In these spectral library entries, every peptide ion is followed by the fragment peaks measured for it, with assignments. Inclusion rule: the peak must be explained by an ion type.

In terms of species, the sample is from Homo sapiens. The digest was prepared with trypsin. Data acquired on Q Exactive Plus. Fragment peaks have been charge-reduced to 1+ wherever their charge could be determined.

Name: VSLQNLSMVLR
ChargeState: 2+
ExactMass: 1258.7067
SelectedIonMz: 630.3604
m_z: [101.0714, 159.1129, 169.0969, 173.1279, 175.1192, 185.1649, 187.1071, 201.1238, 213.1597, 242.1496, 282.1816, 288.2025, 329.1817, 387.2700, 518.3092, 605.3431, 718.4277, 832.4695, 942.5170, 943.4982, 960.5251, 1073.6036, 1160.6331]
y: [6, 14, 9, 14, 27, 23, 20, 19, 12, 23, 22, 12, 8, 11, 14, 84, 31, 100, 19, 13, 60, 18, 10]
ann: ["immonium Q", "a2", "b2-18", "int. SL-28", "y1", "int. VL-28", "b2", "int. SL", "int. VL", "int. LQ", "b3-18", "y2", "int. SLQ", "y3", "y4", "y5", "y6", "y7", "y8-18", "y8-17", "y8", "y9", "y10"]
P(correct): 0.99

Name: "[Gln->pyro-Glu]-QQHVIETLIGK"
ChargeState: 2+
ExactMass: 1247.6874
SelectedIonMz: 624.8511
m_z: [110.0715, 129.1021, 130.0865, 147.1127, 186.1233, 204.1343, 317.2178, 349.1625, 377.1564, 448.2325, 476.2247, 531.3497, 589.3136, 615.8495, 660.3922, 718.3470, 773.4768, 801.3880, 819.3997, 872.5386, 932.4813, 1009.6064, 1248.6931]
y: [5, 11, 3, 6, 6, 24, 8, 2, 23, 8, 22, 2, 5, 2, 3, 6, 23, 5, 3, 12, 2, 12, 100]
ann: ["immonium H", "y1-18", "y1-17", "y1", "y2-18", "y2", "y3", "a3", "b3", "a4", "b4", "y5", "b5", "p-18^2", "y6", "b6", "y7", "b7-18", "b7", "y8", "b8", "y9", "p"]
P(correct): 0.99

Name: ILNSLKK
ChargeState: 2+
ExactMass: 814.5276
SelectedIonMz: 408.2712
m_z: [129.1024, 130.0863, 147.1128, 199.1805, 202.0824, 227.1754, 242.1862, 275.2076, 295.1884, 297.1563, 315.1667, 341.2186, 388.2915, 410.2408, 428.2502, 475.3240, 571.3586, 572.3420, 589.3670, 685.4263, 702.4510, 815.5353]
y: [15, 5, 8, 67, 2, 22, 3, 9, 2, 3, 7, 2, 3, 2, 3, 11, 4, 9, 100, 3, 85, 63]
ann: ["y1-18", "y1-17", "y1", "a2", "int. NS", "b2", "int. LK", "y2", "y5^2", "int. LNS-18", "int. LNS", "b3", "y3", "b4-18", "b4", "y4", "y5-18", "y5-17", "y5", "y6-17", "y6", "p"]
P(correct): 0.95

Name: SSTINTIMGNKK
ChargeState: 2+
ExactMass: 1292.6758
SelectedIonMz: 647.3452
m_z: [129.1021, 147.0763, 147.1129, 175.0714, 187.1441, 215.1391, 258.1083, 275.2079, 276.1188, 329.1821, 361.2088, 371.1931, 389.2033, 446.2730, 453.2493, 577.3124, 586.2861, 603.8275, 690.3978, 791.4434, 887.4827, 888.4623, 905.4872, 1000.5650, 1018.5711, 1101.6086, 1119.6223, 1293.6841]
y: [5, 4, 5, 5, 7, 4, 25, 2, 9, 3, 3, 7, 2, 8, 3, 16, 2, 4, 10, 17, 3, 10, 50, 2, 19, 9, 24, 100]
ann: ["y1-18", "a2", "y1", "b2", "int. TI-28", "int. TI", "b3-18", "y2", "b3", "int. TIN", "a4", "b4-18", "b4", "y4", "y8^2", "y5", "b6-18", "y11^2", "y6", "y7", "y8-18", "y8-17", "y8", "y9-18", "y9", "y10-18", "y10", "p"]
P(correct): 0.99

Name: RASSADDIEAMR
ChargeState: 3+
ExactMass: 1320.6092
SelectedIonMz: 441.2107
m_z: [102.0551, 158.0921, 175.1186, 306.1587, 377.1958, 402.2089, 473.2464, 488.2256, 506.2378, 588.2736, 619.3208, 703.2982, 816.3831]
y: [6, 23, 24, 7, 35, 9, 20, 13, 91, 18, 10, 100, 7]
ann: ["immonium E", "b3^2", "y1", "y2", "y3", "b4", "b5", "y4-18", "y4", "b6", "y5", "b7", "b8"]
P(correct): 0.99